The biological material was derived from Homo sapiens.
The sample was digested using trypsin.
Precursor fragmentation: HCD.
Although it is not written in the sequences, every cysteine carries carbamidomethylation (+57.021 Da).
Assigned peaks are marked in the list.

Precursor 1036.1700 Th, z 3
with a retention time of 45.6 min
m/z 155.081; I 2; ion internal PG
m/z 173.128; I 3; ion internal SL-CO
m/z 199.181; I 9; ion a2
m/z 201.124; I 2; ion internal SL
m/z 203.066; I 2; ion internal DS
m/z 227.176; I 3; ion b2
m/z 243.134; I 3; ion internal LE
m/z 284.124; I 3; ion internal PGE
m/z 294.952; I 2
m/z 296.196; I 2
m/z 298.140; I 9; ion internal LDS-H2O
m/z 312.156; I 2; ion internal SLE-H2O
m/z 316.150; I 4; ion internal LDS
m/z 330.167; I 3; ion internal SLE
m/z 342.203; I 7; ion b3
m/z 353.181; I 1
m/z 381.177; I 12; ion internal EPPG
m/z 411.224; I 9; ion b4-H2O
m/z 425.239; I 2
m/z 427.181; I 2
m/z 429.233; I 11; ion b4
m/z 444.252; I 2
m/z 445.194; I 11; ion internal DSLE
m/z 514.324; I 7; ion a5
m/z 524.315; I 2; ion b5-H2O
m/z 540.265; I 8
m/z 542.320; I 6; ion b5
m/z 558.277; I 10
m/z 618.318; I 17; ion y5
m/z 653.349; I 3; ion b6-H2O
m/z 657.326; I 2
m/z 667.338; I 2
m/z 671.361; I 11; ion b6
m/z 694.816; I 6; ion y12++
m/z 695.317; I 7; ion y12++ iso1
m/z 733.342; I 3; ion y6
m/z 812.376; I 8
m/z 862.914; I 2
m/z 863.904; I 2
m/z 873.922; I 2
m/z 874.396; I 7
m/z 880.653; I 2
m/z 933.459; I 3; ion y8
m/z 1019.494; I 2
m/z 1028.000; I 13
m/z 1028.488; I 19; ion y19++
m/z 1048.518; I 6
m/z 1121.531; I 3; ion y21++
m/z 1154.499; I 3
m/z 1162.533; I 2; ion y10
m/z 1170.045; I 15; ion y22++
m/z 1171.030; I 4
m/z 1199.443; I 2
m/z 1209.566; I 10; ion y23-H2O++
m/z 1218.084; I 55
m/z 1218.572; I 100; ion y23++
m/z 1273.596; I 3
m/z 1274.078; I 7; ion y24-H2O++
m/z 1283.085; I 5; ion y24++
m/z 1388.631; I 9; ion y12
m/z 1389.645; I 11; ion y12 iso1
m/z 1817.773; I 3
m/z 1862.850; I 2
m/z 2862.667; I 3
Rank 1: LLDSLEPPGEPGPSTN(deam)IPENDTVDGREEK (confidence 90%)
Modifications: deamidation on N16; Molecular formula: C131H208N34O53; Precursor mass error: +8.2 ppm; Matched intensity: 69%; Cleavages seen: 13 of 28; Source protein: Protein TFG (TFG, Q92734); Organism: Homo sapiens; Order not fixed by the main ion series: G9-E10, P11-I17, P18-E19, N20-D21, T22-V23, G25-K29